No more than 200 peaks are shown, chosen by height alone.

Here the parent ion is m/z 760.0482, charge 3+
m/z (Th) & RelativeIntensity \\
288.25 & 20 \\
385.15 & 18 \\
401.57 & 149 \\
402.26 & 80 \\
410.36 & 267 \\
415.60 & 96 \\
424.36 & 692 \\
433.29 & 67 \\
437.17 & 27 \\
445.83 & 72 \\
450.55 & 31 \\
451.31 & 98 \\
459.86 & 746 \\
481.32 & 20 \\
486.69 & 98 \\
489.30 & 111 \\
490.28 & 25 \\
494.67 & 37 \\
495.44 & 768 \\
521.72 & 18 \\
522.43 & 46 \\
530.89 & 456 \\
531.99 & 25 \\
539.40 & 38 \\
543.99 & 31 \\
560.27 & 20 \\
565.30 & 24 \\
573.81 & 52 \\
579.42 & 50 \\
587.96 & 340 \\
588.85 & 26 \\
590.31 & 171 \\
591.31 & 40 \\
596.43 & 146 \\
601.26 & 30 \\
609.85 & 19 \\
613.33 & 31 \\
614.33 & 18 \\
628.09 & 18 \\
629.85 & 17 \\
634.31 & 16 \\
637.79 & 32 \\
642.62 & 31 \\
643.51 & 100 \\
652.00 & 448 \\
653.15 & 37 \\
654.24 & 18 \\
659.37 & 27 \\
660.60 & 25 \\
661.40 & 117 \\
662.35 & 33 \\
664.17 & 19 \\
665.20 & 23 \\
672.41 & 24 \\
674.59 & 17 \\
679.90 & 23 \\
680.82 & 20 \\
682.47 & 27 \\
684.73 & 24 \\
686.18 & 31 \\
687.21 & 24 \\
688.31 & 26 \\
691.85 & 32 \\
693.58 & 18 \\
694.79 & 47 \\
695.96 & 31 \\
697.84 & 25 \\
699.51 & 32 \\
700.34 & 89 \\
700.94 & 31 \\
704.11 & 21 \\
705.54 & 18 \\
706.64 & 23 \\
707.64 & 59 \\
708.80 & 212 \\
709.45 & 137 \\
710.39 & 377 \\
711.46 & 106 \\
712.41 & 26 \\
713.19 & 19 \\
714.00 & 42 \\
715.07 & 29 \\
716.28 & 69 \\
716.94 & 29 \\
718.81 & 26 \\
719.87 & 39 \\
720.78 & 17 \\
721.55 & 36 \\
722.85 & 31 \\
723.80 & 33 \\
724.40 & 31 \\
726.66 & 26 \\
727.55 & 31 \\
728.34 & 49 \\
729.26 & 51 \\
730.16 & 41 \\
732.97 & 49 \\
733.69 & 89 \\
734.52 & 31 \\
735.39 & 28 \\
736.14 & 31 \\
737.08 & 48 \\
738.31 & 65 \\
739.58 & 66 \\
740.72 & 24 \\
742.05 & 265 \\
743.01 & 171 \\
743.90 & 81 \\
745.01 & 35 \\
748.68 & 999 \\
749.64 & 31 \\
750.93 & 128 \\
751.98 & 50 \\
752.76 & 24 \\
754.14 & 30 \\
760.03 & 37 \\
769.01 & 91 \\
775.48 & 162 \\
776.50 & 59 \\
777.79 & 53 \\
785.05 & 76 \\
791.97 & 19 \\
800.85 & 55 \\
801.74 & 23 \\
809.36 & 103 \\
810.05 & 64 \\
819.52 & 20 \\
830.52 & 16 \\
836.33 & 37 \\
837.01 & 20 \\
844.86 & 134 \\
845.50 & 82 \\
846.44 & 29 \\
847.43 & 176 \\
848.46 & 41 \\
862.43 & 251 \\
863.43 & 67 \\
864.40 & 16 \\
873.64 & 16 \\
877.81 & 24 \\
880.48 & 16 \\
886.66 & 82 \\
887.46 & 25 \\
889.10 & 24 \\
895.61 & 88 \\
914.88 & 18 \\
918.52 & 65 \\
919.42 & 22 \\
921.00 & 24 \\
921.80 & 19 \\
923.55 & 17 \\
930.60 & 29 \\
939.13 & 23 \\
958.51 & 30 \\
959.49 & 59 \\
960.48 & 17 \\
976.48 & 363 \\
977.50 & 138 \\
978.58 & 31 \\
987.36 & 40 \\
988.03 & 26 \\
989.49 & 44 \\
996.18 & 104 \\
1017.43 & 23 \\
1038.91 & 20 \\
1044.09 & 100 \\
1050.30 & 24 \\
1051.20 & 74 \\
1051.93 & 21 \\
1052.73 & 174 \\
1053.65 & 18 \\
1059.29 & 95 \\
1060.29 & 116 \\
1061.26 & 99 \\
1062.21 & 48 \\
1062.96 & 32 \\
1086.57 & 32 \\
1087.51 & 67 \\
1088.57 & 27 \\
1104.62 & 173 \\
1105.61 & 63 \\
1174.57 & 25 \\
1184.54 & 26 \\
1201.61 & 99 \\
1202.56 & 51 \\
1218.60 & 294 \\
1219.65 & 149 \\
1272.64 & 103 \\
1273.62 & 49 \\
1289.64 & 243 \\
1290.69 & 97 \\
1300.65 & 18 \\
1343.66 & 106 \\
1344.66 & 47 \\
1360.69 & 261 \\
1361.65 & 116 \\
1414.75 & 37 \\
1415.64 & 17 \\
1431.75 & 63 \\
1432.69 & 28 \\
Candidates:
- [TMTpro]-QYNHAAANQNSNATSNIR 0.99
Elemental formula: C87[13C]7H149N31[15N]2O33; Monoisotopic mass: 2277.1171 Da; From protein: USP6 N-terminal-like protein (USP6NL, Q92738); Taxon: Homo sapiens
Annotation: 402.26: y3 | 424.36: b4++ | 433.29: b1 | 459.86: b5++ | 489.30: y4 | 490.28: y4 iso1 | 495.44: b6++ | 530.89: b7++ | 587.96: b8++ | 590.31: y5 | 591.31: y5 iso1 | 596.43: b2 | 652.00: b9++ | 661.40: y6 | 662.35: y6 iso1 | 700.34: b10-NH3++ or b10-H2O++ | 708.80: b10++ | 710.39: b3 | 711.46: b3 iso1 | 775.48: y7 | 776.50: y7 iso1 | 809.36: b12++ | 844.86: b13++ | 847.43: b4 | 848.46: b4 iso1 | 862.43: y8 | 863.43: y8 iso1 | 886.66: b14-H2O++ | 895.61: b14++ | 918.52: b5 | 919.42: b5 iso1 | 976.48: y9 | 977.50: y9 iso1 | 989.49: b6 | 996.18: b16++ | 1052.73: b17++ | 1104.62: y10 | 1105.61: y10 iso1 | 1174.57: b8 | 1201.61: y11-NH3 | 1202.56: y11-NH3 iso1 | 1218.60: y11 | 1219.65: y11 iso1 | 1272.64: y12-NH3 | 1273.62: y12-NH3 iso1 | 1289.64: y12 | 1290.69: y12 iso1 | 1343.66: y13-NH3 | 1344.66: y13-NH3 iso1 | 1360.69: y13 | 1361.65: y13 iso1 | 1431.75: y14 | 1432.69: y14 iso1

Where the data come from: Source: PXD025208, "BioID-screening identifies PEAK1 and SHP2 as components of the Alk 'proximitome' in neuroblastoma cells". The specimen is from Homo sapiens. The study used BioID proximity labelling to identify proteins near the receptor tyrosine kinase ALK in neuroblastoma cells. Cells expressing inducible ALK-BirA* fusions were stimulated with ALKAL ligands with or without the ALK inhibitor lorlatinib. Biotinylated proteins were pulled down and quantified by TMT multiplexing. Experimental condition: strain: neuroblastoma cell line expressing inducible ALK-BirA*; material: cells; extract: streptavidin pull-down of biotinylated proteins. Peptides were produced with trypsin as the protease. MS instrument: Orbitrap Fusion Lumos | fragmentation: CID. Expect fragment mass errors of up to 0.5 m/z.